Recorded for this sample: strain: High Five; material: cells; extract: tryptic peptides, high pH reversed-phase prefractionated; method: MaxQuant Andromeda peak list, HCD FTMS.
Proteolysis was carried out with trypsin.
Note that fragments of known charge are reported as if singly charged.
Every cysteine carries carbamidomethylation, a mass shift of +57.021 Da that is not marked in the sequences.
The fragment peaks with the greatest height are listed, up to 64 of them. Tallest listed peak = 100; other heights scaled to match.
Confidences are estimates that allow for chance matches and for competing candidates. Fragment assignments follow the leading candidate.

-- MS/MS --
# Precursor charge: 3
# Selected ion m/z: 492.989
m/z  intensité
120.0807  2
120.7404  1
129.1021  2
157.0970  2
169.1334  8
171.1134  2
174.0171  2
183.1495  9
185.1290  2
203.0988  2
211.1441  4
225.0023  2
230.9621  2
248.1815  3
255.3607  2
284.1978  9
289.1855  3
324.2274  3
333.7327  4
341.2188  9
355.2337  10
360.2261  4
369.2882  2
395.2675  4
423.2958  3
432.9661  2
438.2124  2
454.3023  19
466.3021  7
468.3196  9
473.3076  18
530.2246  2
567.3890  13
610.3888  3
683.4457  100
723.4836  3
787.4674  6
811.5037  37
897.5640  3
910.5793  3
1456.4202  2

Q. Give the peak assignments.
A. 129.1021 [y1-H2O]; 157.0970 [int(VG)]; 171.1134 [b2]; 183.1495 [int(PI-CO)]; 185.1290 [int(IA)]; 211.1441 [int(PI)]; 284.1978 [b3]; 289.1855 [y3]; 324.2274 [int(PIL)]; 355.2337 [int(GLIA)]; 360.2261 [y4]; 395.2675 [int(APIL)]; 466.3021 [int(PILAA)]; 468.3196 [b5]; 473.3076 [y5]; 567.3890 [b6]; 683.4457 [y7]; 723.4836 [b8]; 811.5037 [y9]; 910.5793 [y10]

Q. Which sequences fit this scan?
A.
1. IGLIAVVGAPILAAAK: very strong, 99%

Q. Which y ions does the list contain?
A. y3, y4, y5, y7, y9 and y10.

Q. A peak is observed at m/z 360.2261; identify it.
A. It is y4 at m/z 360.2261: the last 4 residues (AAAK), charge 1+.